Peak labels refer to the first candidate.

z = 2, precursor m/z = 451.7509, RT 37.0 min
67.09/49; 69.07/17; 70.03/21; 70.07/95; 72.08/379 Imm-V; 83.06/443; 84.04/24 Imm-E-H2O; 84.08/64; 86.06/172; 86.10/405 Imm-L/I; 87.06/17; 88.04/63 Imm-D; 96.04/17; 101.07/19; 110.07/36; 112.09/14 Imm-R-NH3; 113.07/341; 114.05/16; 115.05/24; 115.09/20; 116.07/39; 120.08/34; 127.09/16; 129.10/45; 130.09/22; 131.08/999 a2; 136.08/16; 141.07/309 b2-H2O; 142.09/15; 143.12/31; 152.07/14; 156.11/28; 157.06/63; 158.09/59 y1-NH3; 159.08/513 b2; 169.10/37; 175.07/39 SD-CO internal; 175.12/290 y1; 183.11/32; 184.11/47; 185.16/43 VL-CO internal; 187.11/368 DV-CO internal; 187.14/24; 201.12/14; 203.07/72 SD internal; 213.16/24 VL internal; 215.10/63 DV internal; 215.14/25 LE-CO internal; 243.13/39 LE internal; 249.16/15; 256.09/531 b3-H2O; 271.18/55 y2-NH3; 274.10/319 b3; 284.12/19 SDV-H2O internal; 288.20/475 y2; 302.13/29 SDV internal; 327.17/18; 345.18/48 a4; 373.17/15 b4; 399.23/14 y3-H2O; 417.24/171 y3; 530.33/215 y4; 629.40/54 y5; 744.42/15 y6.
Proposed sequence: ASDVLEIR, almost certain
Calculated mass: 901.4869 Da
Precursor mass error: +0.4 ppm
Share of listed intensity explained: 75%
Backbone bonds with an ion: 6 of 7
From protein: Pyruvate kinase (pyk, A0A0B6AVB4)
Protein positions: 197-204
Taxon: Priestia megaterium

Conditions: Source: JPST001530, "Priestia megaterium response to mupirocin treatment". The sample was taken from Priestia megaterium NBRC 15308 = ATCC 14581. Sample conditions: strain: NBRC 15308 (ATCC 14581). The digesting enzyme was trypsin. For these measurements the instrument was Q Exactive.